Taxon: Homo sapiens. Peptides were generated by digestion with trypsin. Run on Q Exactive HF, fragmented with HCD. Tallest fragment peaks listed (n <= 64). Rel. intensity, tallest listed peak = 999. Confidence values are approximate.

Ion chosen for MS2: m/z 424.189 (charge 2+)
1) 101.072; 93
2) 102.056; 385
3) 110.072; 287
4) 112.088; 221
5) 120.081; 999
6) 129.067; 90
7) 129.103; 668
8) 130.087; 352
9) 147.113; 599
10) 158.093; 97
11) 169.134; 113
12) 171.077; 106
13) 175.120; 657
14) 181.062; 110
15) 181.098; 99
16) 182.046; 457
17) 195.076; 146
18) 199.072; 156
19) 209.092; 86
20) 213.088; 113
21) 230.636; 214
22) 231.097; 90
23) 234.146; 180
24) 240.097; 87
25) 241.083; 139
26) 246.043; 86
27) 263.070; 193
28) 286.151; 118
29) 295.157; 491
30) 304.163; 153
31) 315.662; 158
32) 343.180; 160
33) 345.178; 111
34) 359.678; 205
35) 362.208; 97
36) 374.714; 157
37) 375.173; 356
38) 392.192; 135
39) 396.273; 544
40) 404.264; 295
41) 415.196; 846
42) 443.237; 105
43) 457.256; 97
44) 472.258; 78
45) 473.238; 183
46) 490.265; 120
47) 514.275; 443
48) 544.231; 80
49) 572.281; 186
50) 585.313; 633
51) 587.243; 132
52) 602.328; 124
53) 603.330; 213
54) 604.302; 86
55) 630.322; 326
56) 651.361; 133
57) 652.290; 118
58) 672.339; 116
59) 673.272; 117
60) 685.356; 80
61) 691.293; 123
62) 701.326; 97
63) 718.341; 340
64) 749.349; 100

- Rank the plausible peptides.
  DM[Oxidation]AGGAGPR
Est. probability: 90%

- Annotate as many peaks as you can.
  175.120 -> y1, 585.313 -> y7, 514.275 -> y6, 112.088 -> imm(R-NH3), 263.070 -> b2, 199.072 -> b2-CH4SO, 392.192 -> precursor-CH4SO²⁺, 457.256 -> y5, 158.093 -> y1-NH3